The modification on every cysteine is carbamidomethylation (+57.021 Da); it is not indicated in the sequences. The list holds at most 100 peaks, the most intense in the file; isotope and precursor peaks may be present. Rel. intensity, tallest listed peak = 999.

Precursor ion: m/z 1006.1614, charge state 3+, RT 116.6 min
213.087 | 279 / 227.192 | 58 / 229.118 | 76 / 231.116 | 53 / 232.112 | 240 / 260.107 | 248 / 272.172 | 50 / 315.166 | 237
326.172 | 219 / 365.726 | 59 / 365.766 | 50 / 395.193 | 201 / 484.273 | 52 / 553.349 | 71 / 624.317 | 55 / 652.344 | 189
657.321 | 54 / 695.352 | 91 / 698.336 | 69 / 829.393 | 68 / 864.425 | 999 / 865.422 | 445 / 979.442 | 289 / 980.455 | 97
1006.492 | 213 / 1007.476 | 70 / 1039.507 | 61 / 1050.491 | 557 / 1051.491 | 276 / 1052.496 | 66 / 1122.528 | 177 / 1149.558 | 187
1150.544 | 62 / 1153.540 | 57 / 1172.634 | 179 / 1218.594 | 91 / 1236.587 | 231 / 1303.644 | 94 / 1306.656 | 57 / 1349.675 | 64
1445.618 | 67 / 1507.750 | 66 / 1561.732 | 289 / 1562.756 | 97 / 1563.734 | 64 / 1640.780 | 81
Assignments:
internal PD	213.087
b2	229.118
internal PDL	326.172
y6	652.344
y8	864.425
y8 isotope	865.422
y9	979.442
b10	1039.507
y10	1050.491
y10 isotope	1051.491
y10 2nd isotope	1052.496
b11-18	1122.528
y11	1149.558
y12-18	1218.594
y12	1236.587
b13-18	1306.656
y13	1349.675
Ranked matches:
1) LDSYSSTLTATIAMPDLSVADPDFSGSVR - very likely
Calculated mass: 3015.4383 Da | Explained intensity: 58% | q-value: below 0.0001 | Taxon: Paracoccus denitrificans | Order not shown by the fragments: L1-D2, S3-A10, T11-D16, P22-D23, F24-R29

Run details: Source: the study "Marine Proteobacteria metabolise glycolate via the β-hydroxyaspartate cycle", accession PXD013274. Sample from Paracoccus denitrificans PD1222. Sample conditions: strain: PD1222; material: cells; time: mid-exponential phase; extract: SDS lysate, tryptic peptides (SP3). Proteins were proteolysed with trypsin. The mass spectrometer used for acquisition was Q Exactive.